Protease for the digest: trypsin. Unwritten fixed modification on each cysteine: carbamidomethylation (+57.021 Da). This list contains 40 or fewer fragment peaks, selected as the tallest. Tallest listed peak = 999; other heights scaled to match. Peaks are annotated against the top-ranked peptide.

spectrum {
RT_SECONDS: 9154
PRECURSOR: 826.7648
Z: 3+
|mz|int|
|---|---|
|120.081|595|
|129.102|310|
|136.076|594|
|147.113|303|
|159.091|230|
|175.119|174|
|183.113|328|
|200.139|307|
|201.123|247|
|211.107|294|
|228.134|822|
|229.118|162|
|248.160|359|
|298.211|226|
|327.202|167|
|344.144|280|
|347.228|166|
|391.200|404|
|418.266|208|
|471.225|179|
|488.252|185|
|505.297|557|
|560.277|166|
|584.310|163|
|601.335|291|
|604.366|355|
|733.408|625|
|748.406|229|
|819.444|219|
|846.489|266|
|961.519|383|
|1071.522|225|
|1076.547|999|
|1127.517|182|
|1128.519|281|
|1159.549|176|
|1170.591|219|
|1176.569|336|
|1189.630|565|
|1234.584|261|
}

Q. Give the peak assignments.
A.
147.113	y1 +K
248.160	y2 +T
347.228	y3 +V
418.266	y4 +A
505.297	y5 +S
604.366	y6 +V
733.408	y7 +E
846.489	y8 +I
961.519	y9 +D
1076.547	y10 +D
1189.630	y11 +L
228.134	b2 +QV
488.252	b4 +IM(ox)
601.335	b5 +I
748.406	b6 +F
819.444	b7 +A
1176.569	b11
129.102	y1-H2O
201.123	y4-NH3++
211.107	b2-NH3
471.225	b4-NH3
584.310	b5-NH3
1159.549	b11-NH3
200.139	a2
229.118	internal LD
344.144	internal LDD
120.081	imm F

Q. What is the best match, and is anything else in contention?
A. QVIM(ox)IFAGNEGLLDDIEVSAVTK
Confidence: 0.99

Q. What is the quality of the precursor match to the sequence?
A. Calculated m/z 826.7647 implies an error of +0.1 ppm.

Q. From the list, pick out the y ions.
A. y1, y2, y3, y4, y5, y6, y7, y8, y9, y10 and y11.